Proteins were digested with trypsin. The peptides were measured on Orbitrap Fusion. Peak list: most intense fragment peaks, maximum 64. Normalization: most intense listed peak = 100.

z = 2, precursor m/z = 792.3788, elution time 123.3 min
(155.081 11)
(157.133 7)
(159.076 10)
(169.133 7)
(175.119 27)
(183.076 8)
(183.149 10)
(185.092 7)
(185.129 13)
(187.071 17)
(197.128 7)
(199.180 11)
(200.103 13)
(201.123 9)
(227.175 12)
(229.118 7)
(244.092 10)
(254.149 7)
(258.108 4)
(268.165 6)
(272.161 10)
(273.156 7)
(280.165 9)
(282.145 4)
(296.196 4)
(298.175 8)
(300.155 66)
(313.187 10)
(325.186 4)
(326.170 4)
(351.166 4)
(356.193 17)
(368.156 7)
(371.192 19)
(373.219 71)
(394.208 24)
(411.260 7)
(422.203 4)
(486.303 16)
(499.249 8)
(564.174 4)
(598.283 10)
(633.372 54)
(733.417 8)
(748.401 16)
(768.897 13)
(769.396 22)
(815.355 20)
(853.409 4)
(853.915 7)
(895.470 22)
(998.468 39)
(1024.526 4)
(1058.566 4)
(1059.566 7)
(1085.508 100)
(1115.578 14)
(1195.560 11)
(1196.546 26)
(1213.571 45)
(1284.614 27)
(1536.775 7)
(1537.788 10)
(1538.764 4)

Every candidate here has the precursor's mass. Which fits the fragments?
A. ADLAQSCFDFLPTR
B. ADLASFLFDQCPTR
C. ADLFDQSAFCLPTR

ADLAQSCFDFLPTR, option A. In terms of matched b and y ions, the counts are 14 for A, 7 for B and 6 for C.

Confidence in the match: very strong
Assignments: y1 +R = 175.119; y3 +PT = 373.219; y4 +L = 486.303; y5 +F = 633.372; y6 +D = 748.401; y7 +F = 895.470; y8 +C = 998.468; y9 +S = 1085.508; y10 +Q = 1213.571; y11 +A = 1284.614; b2 +AD = 187.071; b3 +L = 300.155; b4 +A = 371.192; b5 +Q = 499.249; y3-NH3 = 356.193; y10-H2O = 1195.560; y10-NH3 = 1196.546; y10-H2O^2+ = 598.283; b3-H2O = 282.145; a2 = 159.076; a3 = 272.161; internal LA-CO = 157.133; internal LA = 185.129; internal AQ = 200.103; internal DL-CO = 201.123; internal DL = 229.118; internal LAQ = 313.187